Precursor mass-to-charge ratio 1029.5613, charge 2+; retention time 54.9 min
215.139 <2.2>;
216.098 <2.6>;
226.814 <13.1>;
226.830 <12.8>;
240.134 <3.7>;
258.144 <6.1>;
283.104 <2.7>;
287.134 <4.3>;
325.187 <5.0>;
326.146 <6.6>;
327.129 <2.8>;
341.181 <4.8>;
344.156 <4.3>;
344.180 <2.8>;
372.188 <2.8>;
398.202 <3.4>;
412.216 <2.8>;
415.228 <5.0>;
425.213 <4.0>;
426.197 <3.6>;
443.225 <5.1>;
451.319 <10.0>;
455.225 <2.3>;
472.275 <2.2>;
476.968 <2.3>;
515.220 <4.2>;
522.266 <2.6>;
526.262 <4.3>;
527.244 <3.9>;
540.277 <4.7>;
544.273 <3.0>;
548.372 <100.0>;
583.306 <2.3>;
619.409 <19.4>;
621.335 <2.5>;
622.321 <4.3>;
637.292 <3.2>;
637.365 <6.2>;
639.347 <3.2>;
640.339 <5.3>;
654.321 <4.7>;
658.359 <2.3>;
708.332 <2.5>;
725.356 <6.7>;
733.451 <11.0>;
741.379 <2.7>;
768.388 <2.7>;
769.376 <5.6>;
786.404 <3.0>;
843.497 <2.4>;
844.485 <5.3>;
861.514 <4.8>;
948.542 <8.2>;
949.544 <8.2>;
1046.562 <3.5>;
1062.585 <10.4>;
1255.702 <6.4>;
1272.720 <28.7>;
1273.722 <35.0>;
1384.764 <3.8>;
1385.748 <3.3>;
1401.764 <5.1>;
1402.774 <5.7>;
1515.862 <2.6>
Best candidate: ANTGVTLEPINSQNAPK[+304.2071] (firm, 99%)
Chemical formula: C82[13C]7H149N23[15N]2O30 | Monoisotopic mass: 2057.1078 Da | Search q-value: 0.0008 | Precursor neutral mass: 2057.108 Da | Residues whose order the peaks leave open: A1-T3, P9-I10
Explained peaks: int TL at 215.139 | int NT at 216.098 | int TGV-H2O at 240.134 | int TGV at 258.144 | b3 at 287.134 | int PIN at 325.187 | b4-H2O at 326.146 | b4-NH3 at 327.129 | b4 at 344.156 | int TLE at 344.180 | int NTGV at 372.188 | int PINS at 412.216 | a5 at 415.228 | b5-H2O at 425.213 | b5-NH3 at 426.197 | b5 at 443.225 | y1 at 451.319 | b6-H2O at 526.262 | b6-NH3 at 527.244 | int PINSQ at 540.277 | b6 at 544.273 | y2 at 548.372 | y3 at 619.409 | b7-H2O at 639.347 | int PINSQN at 654.321 | y4 at 733.451 | b8-H2O at 768.388 | b8-NH3 at 769.376 | b8 at 786.404 | y5-NH3 at 844.485 | y5 at 861.514 | y6 at 948.542 | y6 iso1 at 949.544 | y7 at 1062.585 | y9-NH3 at 1255.702 | y9 at 1272.720 | y9 iso1 at 1273.722 | y10 at 1401.764 | y10 iso1 at 1402.774

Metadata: Digestion protease: trypsin. What were the spectra measured on? Orbitrap Fusion Lumos.